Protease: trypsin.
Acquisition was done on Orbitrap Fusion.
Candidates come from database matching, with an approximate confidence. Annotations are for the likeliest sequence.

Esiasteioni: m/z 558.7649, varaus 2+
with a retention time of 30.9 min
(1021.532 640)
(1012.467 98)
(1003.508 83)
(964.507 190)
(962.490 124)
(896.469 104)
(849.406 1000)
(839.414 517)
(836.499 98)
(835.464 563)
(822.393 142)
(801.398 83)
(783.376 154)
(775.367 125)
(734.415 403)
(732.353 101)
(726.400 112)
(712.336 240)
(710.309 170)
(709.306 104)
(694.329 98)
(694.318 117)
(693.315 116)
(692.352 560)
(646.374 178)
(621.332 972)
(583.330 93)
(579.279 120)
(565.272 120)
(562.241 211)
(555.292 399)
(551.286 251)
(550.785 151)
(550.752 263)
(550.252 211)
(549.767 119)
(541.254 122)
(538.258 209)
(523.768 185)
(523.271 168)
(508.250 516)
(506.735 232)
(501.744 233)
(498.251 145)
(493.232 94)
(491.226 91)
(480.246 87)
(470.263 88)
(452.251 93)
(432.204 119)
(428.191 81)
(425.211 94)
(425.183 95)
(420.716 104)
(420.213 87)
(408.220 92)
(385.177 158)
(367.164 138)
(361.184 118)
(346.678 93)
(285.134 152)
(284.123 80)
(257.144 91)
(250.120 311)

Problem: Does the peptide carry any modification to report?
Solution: No modification to report.

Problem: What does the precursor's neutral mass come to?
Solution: 1115.515 Da, calculated as (m/z − 1.00728) × 2.

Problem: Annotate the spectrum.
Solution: 408.22 (y(3) +FNK) | 555.29 (y(4) +F) | 692.35 (y(5) +H) | 346.68 (y(5)++) | 839.41 (y(6) +F) | 420.21 (y(6)++) | 501.74 (y(7)++ +Y) | 425.18 (b(3) +NYF) | 562.24 (b(4) +H) | 709.31 (b(5) +F) | 538.26 (y(4)-NH3) | 822.39 (y(6)-NH3) | 493.23 (y(7)-NH3++) | 250.12 (a(2)) | 549.77 (precursor-H2O++) | 550.25 (precursor-NH3++) | 432.20 (int. FHF) | 550.75 (precursor-NH3++ 13C)

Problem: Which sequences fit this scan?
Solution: NYFHFFNK
Confidence: 99%